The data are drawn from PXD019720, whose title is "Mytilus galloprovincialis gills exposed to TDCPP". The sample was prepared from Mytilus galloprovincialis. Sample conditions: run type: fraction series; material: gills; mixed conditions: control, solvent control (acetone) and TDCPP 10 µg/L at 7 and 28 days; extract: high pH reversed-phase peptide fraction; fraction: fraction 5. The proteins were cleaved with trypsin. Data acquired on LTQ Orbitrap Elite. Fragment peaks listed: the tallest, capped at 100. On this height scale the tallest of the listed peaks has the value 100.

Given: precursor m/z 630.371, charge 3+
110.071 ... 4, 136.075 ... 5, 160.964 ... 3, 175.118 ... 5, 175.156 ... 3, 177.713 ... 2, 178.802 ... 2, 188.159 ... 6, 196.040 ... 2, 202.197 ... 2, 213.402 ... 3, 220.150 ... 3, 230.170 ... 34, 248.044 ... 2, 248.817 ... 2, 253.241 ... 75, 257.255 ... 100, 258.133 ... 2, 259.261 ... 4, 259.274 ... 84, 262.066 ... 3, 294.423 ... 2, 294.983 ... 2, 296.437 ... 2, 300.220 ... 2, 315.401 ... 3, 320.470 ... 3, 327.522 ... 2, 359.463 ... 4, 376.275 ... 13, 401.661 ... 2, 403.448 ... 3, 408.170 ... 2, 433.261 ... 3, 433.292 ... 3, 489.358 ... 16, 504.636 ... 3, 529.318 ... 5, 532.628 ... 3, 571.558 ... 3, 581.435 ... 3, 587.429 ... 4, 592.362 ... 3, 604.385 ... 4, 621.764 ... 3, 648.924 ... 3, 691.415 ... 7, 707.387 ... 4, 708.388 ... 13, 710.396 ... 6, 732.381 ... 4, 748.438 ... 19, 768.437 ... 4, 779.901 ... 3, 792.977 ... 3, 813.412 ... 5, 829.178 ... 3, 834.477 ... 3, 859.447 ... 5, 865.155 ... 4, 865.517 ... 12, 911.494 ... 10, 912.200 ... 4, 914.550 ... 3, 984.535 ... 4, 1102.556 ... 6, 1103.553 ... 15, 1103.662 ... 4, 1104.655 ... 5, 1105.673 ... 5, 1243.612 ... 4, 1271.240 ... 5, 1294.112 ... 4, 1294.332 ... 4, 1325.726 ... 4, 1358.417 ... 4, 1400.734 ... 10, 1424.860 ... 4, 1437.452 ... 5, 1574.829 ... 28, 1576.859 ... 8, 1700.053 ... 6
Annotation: [(376.275, "y1 +K[TMT6plex]"), (489.358, "y2 +I"), (604.385, "y3 +D"), (691.415, "y4 +S"), (748.438, "y5 +G"), (911.494, "y6 +Y"), (587.429, "b1 +[TMT6plex]-K[TMT6plex]"), (865.517, "b3 +YD"), (433.261, "b3 2+"), (1400.734, "b8"), (136.075, "immonium Y"), (230.170, "tag ion")]
Best match: [TMT6plex]-K[TMT6plex]YDLYGSDIK[TMT6plex]
P(correct): 99%
Chemical formula: C79[13C]12H144N15[15N]3O24
Backbone bonds with an ion: 8 of 9
Precursor neutral mass: 1888.091 Da
Order taken from the database: Y2-D3